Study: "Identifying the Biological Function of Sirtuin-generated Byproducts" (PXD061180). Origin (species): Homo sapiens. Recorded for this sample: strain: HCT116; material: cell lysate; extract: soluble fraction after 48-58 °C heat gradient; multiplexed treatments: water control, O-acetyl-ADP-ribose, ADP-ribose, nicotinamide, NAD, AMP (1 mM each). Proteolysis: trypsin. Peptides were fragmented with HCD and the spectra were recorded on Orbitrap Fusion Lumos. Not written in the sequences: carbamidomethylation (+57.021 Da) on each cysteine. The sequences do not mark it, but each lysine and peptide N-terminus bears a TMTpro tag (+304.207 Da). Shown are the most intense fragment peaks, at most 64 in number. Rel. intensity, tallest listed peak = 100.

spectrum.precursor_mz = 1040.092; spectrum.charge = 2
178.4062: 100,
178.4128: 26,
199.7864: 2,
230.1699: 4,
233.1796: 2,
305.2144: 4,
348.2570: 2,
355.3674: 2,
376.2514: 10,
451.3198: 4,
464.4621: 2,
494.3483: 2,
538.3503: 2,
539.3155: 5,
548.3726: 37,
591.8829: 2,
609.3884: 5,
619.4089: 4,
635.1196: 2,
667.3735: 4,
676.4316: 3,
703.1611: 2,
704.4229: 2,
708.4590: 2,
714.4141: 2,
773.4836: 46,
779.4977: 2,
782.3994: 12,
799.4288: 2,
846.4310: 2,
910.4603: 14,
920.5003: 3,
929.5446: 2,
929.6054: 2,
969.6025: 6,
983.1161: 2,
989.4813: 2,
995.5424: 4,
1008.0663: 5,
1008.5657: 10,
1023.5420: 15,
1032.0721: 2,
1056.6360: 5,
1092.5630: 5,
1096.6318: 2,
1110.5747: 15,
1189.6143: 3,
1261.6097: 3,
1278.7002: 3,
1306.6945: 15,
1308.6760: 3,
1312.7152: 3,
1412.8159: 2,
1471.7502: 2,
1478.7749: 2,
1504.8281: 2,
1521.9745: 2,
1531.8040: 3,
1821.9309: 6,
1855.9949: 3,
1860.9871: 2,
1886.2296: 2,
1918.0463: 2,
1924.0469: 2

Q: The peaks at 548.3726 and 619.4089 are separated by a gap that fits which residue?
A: Delta = 71.0363; match: alanine (A) (residue mass 71.0371).

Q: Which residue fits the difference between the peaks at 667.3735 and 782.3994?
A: Taking the difference yields 115.0259, in agreement with aspartate (D), residue mass 115.0269.

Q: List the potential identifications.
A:
- AYQDQISPVPGAPK - 0.99

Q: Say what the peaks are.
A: 773.4836 = y5; 548.3726 = y2; 1110.5747 = b7; 1023.5420 = b6; 1306.6945 = b9; 910.4603 = b5; 782.3994 = b4; 376.2514 = b1; 969.6025 = y7; 1056.6360 = y8; 539.3155 = b2; 1092.5630 = b7-H2O; 451.3198 = y1; 305.2144 = intact tag; 619.4089 = y3; 667.3735 = b3; 995.5424 = a6; 676.4316 = y4; 1531.8040 = b12; 1278.7002 = a9; 1189.6143 = b8-H2O; 348.2570 = a1; 1412.8159 = y11

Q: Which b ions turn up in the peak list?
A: b1, b2, b3, b4, b5, b6, b7, b9 and b12.

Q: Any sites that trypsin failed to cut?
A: None.

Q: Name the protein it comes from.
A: Myocardin-related transcription factor A (MRTFA, Q969V6), residues 379 to 392.